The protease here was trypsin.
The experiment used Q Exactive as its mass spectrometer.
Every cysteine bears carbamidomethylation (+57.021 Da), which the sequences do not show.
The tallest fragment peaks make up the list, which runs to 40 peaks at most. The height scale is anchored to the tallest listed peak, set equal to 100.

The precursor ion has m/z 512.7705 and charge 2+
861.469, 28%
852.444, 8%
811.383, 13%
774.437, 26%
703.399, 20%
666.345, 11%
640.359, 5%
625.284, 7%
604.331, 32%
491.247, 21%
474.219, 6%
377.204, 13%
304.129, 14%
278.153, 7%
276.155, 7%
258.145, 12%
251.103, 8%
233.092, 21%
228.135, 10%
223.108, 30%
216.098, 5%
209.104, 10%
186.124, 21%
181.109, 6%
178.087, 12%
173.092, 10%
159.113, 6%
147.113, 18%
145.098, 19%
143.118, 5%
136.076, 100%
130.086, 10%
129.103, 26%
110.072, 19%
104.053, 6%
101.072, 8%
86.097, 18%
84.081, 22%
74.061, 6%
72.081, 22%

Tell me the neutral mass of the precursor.
First m/z − 1.00728, then × 2: 1023.526 Da.

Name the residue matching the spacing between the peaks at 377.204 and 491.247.
The separation is 114.043, consistent with asparagine (N) at residue mass 114.043.

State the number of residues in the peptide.
Length: 9 residues.

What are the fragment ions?
136.076 -> immonium Y, 604.331 -> y5, 223.108 -> a2, 861.469 -> y8, 129.103 -> y1-H2O, 774.437 -> y7, 72.081 -> immonium V, 84.081 -> immonium K-NH3, 233.092 -> b2-H2O, 491.247 -> y4, 703.399 -> y6, 147.113 -> y1, 86.097 -> immonium L/I, 304.129 -> b3-H2O, 377.204 -> y3, 258.145 -> y2-H2O, 130.086 -> y1-NH3, 228.135 -> internal IN, 251.103 -> b2, 276.155 -> y2, 74.061 -> immonium T, 474.219 -> y4-NH3, 216.098 -> internal NT

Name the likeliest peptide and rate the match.
YSAVINTEK 99%

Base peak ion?
The peak at m/z 136.076 is assigned to immonium Y, which represents the immonium ion of tyrosine.

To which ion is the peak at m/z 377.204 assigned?
That peak, m/z 377.204, is y3: the last 3 residues (TEK), charge 1+.

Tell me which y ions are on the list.
y1, y2, y3, y4, y5, y6, y7 and y8.